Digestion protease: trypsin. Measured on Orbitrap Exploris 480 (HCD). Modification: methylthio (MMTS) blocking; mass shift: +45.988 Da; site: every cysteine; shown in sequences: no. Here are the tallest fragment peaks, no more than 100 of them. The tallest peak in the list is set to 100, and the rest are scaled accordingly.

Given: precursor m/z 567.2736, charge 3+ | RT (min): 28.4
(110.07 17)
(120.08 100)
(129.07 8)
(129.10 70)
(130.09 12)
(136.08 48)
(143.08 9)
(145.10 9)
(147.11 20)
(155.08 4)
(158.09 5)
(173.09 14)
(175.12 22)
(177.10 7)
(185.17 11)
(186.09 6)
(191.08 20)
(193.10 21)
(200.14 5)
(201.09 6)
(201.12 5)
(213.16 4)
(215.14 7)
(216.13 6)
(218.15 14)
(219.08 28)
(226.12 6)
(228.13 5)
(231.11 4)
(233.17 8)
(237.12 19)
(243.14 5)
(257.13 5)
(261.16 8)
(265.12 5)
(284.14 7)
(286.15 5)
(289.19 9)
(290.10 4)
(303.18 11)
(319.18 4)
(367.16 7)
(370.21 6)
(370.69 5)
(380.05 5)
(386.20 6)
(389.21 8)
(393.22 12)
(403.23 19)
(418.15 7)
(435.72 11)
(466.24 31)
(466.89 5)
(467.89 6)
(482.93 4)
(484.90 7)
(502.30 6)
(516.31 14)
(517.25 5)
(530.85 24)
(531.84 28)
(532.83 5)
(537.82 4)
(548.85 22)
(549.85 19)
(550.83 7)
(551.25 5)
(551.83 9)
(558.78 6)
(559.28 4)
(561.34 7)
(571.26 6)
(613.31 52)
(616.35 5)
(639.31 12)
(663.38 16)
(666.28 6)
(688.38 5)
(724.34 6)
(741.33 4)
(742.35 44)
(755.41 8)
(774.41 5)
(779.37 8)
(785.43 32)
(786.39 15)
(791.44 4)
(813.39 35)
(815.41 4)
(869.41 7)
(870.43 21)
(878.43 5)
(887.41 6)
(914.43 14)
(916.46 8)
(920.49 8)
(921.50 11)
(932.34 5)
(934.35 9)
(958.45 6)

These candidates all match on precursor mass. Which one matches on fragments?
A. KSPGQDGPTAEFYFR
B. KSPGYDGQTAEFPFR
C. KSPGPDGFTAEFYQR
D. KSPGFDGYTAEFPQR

Option C. For the b and y ions, the match counts are 3 for A, 3 for B, 12 for C and 4 for D.

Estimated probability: 0.99
Ions assigned:
175.12  y1
303.18  y2
466.24  y3
613.31  y4
742.35  y5
813.39  y6
914.43  y7
216.13  b2
370.21  b4
639.31  b7
887.41  b9
958.45  b10
158.09  y1-NH3
286.15  y2-NH3
724.34  y5-H2O
551.25  y9-NH3^2+
869.41  b9-H2O
367.16  internal PGPD
120.08  imm(F)
136.08  imm(Y)